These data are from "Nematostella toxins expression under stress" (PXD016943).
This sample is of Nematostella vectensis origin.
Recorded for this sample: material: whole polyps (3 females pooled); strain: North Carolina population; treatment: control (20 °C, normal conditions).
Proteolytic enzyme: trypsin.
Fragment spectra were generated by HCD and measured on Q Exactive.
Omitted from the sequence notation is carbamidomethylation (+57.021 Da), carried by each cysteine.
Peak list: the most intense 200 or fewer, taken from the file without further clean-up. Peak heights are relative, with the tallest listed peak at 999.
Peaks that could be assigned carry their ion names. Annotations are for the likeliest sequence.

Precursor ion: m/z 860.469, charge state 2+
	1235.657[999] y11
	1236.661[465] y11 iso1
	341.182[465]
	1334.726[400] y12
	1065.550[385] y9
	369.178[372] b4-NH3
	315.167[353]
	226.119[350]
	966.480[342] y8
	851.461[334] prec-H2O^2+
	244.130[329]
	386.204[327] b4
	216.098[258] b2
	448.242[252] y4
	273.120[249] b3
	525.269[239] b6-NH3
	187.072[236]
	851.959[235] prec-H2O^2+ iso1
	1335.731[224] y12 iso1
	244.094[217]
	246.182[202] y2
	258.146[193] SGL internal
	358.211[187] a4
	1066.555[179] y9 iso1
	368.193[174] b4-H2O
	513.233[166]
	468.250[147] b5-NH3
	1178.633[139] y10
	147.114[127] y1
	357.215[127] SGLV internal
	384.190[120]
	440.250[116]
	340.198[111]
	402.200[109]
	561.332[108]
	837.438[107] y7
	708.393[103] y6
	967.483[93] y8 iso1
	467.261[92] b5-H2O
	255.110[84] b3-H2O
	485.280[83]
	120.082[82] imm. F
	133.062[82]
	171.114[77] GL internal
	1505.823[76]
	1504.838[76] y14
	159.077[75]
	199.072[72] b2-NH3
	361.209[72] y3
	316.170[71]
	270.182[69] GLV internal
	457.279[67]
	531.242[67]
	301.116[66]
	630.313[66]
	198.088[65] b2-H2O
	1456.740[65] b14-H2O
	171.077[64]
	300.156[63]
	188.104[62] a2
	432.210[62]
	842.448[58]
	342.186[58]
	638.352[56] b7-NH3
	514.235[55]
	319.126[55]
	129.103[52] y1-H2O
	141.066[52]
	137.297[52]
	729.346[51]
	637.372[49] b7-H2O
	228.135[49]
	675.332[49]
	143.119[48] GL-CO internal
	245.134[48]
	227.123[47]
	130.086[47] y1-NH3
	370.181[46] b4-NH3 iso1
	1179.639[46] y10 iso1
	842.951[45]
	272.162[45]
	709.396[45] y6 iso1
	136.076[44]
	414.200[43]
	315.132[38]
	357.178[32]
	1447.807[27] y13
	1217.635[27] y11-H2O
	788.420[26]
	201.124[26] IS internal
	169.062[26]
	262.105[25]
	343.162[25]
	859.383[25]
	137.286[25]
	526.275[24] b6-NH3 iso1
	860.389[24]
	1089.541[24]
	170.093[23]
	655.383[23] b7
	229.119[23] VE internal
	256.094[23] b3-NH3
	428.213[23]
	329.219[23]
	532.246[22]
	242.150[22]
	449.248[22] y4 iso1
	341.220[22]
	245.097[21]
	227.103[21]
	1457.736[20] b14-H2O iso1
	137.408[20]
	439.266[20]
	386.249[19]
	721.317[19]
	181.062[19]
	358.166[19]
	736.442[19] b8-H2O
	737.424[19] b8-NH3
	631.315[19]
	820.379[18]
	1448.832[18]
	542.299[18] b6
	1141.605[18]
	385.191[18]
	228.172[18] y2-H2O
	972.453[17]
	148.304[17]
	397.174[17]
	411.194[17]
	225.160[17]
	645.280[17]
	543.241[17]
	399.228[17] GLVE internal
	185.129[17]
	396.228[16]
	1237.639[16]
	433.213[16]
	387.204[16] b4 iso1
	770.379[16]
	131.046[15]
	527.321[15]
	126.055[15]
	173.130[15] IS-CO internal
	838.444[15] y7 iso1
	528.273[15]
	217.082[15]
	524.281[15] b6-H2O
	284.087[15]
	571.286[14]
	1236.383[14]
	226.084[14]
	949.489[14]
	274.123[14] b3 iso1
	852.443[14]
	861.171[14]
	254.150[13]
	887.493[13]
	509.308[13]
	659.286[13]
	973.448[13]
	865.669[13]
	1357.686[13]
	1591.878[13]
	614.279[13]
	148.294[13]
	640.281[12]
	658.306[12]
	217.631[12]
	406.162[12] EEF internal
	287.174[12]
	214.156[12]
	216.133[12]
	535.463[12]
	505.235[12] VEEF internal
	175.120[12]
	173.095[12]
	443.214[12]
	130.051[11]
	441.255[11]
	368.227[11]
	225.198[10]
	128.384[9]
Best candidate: QSGLVGLVEEFISDVK - very high
Modifications: none
Formula: C77H126N18O26
Calculated mass: 1718.9091 Da
Matched intensity: 60%
Cleavages seen: 13 of 15
Species: Nematostella vectensis
Termini: one end was not made by the enzyme